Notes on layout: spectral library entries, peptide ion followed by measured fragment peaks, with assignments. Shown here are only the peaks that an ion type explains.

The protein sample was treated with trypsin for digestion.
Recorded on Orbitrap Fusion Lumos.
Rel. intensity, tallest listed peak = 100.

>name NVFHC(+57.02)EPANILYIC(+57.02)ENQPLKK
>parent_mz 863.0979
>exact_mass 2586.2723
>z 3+
ProductMz     I(rel) (%)    label
=========================================
1069.449      100.0         b9
1016.516      44.7          y8
1182.533      41.0          b10
1292.663      37.5          y10
787.320       32.6          b6
485.343       31.7          y4
955.412       26.0          b8
1129.597      24.3          y9
136.075       15.8          Y immonium
1295.614      13.4          b11
1405.743      11.8          y11
129.102       11.2          y1-H2O
283.140       10.9          internal PAN
339.238       10.1          internal PLK
186.124       9.7           a2
249.159       8.2           internal LY-CO
442.685       7.3           b7 2+
727.445       7.0           y6
214.118       6.0           b2
498.244       5.2           b4
147.112       5.0           y1
275.207       5.0           y2
658.280       4.6           b5
565.305       4.4           y9 2+
999.496       4.2           y8-NH3
110.071       3.8           H immonium
532.180       3.7           internal C(+57.02)ENQ
508.763       3.6           y8 2+
1458.674      3.5           b12
183.149       3.2           internal PL-CO
759.323       3.2           a6
277.156       3.2           internal LY
290.081       3.0           internal C(+57.02)E
130.087       3.0           y1-NH3
404.120       3.0           internal C(+57.02)EN
211.143       2.9           internal PL
285.134       2.9           internal FH
596.382       2.8           y5-NH3
1275.628      2.8           y10-NH3
574.204       2.7           internal FHC(+57.02)E
1165.497      2.7           b10-NH3
361.192       2.4           b3
394.168       2.2           b6 2+
1041.460      2.2           a9
1052.435      2.1           b9-NH3
$$$$
Reliability: confident

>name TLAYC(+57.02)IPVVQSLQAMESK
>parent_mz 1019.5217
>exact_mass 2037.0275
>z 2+
ProductMz     I(rel) (%)    label
=========================================
1316.685      100.0         y12
215.139       42.5          b2
286.175       42.5          b3
187.144       28.7          a2
893.442       22.5          y8
424.256       18.6          internal PVVQ
565.264       17.0          y5
395.139       16.9          internal AYC(+57.02)
693.325       15.0          y6
136.076       14.6          Y immonium
324.101       14.1          internal YC(+57.02)
197.128       13.7          b2-H2O
133.043       12.6          C(cam) immonium
1004.469      11.6          y9-NH3
345.175       11.0          y3-H2O
806.413       10.9          y7
1021.494      10.6          y9
1120.584      10.6          y10
296.196       9.5           internal PVV
234.144       8.2           y2
421.244       8.1           a4
494.228       7.9           y4
235.107       7.1           internal AY
591.258       6.9           b5-H2O
207.112       6.8           internal AY-CO
228.134       6.2           internal VQ
1299.669      6.1           y12-NH3
1429.764      6.1           y13
676.300       5.9           y6-NH3
449.243       5.7           b4
624.371       4.8           internal PVVQSL
268.164       4.7           b3-H2O
329.183       4.5           internal QSL
310.213       3.9           internal IPV
457.241       3.8           internal QSLQ
101.071       3.8           Q immonium
$$$$
Reliability: confident